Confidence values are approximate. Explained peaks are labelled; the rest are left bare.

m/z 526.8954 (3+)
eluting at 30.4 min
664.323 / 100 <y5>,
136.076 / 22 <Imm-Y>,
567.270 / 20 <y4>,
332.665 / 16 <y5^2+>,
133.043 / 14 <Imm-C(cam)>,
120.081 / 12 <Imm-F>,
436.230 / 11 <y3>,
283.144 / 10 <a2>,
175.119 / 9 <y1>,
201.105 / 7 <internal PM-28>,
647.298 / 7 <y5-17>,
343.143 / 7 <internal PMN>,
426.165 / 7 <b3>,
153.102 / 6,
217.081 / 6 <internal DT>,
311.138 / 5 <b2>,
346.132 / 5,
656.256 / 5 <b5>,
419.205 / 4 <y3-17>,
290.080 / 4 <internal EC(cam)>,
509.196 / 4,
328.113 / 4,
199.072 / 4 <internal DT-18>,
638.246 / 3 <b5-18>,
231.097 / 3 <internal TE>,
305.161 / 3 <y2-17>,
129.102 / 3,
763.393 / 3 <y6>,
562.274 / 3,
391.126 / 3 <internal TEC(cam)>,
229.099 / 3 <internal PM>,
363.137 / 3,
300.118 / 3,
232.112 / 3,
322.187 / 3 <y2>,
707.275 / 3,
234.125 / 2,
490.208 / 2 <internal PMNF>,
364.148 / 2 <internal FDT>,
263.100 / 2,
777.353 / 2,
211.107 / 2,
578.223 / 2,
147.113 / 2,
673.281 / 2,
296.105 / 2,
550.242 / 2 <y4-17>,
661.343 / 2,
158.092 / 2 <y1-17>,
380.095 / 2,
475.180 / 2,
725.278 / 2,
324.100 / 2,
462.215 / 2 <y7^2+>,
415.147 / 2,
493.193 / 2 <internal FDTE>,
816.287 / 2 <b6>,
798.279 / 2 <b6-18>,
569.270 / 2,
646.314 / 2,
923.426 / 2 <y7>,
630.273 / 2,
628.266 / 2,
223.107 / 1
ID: YFDTEC(cam)VPMNFR (almost certain, 99%)
Calculated monoisotopic mass: 1577.6643 Da
Share of listed intensity explained: 81%
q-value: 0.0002
Organism: Homo sapiens

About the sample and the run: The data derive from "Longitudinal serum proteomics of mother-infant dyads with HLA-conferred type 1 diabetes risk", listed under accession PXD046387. Origin (species): Homo sapiens. Conditions of this sample: material: serum; clinical group: HLA-conferred type 1 diabetes risk; time: time of delivery. Protein digestion was performed with trypsin. MS2 spectra: HCD, acquired on Q Exactive HF.